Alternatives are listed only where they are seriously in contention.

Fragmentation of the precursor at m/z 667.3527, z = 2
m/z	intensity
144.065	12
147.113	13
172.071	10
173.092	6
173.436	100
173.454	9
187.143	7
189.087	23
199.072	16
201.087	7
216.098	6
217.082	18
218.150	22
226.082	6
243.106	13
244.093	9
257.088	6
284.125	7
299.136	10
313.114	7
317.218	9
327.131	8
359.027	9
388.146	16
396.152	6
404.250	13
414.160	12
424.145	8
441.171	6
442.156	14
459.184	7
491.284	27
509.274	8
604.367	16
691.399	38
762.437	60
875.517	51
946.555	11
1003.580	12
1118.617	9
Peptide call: DTNGALASLSSVAK [high, 99%]
Modifications: none
Elemental formula: C55H96N16O22
Mass error: +1.8 ppm
Bond coverage: 12 of 13
Protein match: Formate acetyltransferase (plfB, Q189V5)
Neutral mass: 1332.691 Da
Residues the ladder does not order: D1-T2
Labelled peaks: 147.113 -> y1 | 172.071 -> internal NG | 189.087 -> a2 | 199.072 -> b2-H2O | 216.098 -> internal TN | 217.082 -> b2 | 218.150 -> y2 | 313.114 -> b3-H2O | 317.218 -> y3 | 388.146 -> b4 | 404.250 -> y4 | 441.171 -> b5-H2O | 442.156 -> b5-NH3 | 459.184 -> b5 | 491.284 -> y5 | 604.367 -> y6 | 691.399 -> y7 | 762.437 -> y8 | 875.517 -> y9 | 946.555 -> y10 | 1003.580 -> y11

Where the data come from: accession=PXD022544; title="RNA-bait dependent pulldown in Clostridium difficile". Derived from Clostridioides difficile 630. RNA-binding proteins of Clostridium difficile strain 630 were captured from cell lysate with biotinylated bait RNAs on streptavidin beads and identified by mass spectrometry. Conditions of this sample: strain: 630; material: cell lysate; extract: RNA-bait pull-down eluate (streptavidin beads). Cleavage enzyme: trypsin. Peptides were fragmented with HCD and the spectra were recorded on Orbitrap Fusion.